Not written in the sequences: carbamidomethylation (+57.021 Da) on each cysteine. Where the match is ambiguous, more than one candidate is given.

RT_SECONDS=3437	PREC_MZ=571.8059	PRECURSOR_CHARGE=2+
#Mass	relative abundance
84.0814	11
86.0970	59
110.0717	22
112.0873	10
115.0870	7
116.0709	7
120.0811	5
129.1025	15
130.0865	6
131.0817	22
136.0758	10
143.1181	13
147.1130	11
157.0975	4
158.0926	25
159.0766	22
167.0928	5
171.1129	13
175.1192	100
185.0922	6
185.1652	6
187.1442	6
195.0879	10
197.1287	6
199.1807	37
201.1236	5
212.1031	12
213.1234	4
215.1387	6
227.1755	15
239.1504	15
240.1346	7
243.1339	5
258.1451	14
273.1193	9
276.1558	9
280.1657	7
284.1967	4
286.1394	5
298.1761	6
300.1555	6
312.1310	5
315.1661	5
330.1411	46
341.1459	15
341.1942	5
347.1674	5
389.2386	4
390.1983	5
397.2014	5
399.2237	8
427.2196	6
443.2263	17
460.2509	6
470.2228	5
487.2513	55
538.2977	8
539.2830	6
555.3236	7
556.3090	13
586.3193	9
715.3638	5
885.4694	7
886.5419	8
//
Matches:
#1 SAVGIEVPNEK | 99%
Elemental formula: C49H83N13O18 | Explained intensity: 37% | Protein match: DNA translocase FtsK (ftsK, P64164) | Residues: 413-423 | Protein's organism: Staphylococcus aureus | Observed mass: 1141.597 Da
Fragment matches: immonium K-17 84.0814, immonium L/I 86.0970, y1-18 129.1025, y1-17 130.0865, a2 131.0817, y1 147.1130, b2 159.0766, b3-18 240.1346, b3 258.1451, y2 276.1558, internal GIE 300.1555, b4 315.1661, internal PNE 341.1459, y3 390.1983, internal VGIE 399.2237, y4-17 470.2228, y4 487.2513, b6-18 539.2830, y5 586.3193, y6 715.3638, y8 885.4694

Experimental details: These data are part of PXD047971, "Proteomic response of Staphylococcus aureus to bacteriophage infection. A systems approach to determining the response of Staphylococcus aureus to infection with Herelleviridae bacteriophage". Species sampled: Staphylococcus aureus. The study asks how a phage-resistant clinical Staphylococcus aureus strain of sequence type 239 responds to infection with a Herelleviridae phage. Exponential cultures were either infected with phage vB_SauM-515A1 at MOI 10 or left uninfected for 30 min, in three biological replicates, and analysed by proteomics alongside transcriptomics. Sample conditions: strain: SA191REV (sequence type 239); material: cells; medium: LB. Proteolysis: trypsin. Instrument: Q Exactive HF.